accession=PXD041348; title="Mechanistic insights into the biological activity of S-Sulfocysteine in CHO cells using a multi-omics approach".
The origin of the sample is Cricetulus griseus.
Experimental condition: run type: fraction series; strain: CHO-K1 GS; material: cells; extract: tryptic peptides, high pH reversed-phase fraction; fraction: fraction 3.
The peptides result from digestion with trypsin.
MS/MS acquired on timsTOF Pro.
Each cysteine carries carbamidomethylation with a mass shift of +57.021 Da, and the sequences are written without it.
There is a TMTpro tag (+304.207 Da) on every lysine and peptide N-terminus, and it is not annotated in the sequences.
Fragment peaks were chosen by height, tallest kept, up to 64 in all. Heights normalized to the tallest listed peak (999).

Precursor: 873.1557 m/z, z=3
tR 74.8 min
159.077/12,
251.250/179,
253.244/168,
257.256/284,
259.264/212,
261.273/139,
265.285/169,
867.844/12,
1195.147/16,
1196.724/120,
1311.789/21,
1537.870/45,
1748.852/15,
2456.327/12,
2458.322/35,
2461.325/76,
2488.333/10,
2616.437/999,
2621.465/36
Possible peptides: {"TSQGTLSTPEDPKESK": "toss-up"}
Measured neutral mass: 2616.445 Da
Interpreted peaks:
m/z 1311.789: y6
m/z 1537.870: y8